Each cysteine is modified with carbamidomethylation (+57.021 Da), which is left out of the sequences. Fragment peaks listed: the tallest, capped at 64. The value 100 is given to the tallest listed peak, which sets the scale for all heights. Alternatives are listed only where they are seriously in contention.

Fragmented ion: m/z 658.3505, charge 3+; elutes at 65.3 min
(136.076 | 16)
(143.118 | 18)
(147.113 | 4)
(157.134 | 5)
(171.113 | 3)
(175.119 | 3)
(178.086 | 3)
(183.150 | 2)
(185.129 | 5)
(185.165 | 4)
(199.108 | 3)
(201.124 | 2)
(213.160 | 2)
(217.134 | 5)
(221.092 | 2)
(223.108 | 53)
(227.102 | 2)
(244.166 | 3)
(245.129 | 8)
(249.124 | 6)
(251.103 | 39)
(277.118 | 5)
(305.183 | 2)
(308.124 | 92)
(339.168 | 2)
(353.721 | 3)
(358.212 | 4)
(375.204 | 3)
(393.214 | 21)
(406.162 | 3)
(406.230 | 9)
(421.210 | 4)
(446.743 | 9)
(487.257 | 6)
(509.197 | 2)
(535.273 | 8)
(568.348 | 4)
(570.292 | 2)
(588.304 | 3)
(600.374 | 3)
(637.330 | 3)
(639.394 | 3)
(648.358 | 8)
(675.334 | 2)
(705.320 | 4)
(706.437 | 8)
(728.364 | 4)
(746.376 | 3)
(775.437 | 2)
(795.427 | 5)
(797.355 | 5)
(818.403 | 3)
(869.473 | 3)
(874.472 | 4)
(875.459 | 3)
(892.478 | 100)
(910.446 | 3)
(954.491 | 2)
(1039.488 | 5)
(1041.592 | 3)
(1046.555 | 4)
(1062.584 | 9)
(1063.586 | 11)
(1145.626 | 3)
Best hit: IAVGSDADVVIW(diox)DPDKLK
Match confidence: 0.35
Observed mass: 1972.030 Da
Fragment assignments:
ion	m/z
y(1)+	147.113
a(2)+	157.134
b(2)+	185.129
y(5)+	600.374
y(8)+	1046.555
y(9)+	1145.626

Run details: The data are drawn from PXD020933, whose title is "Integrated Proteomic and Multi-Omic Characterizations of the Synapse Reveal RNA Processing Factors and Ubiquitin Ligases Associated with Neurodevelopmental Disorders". The study's record names Homo sapiens and Mus musculus. Protein cleavage by trypsin. Instrument: Q Exactive; fragmentation: HCD.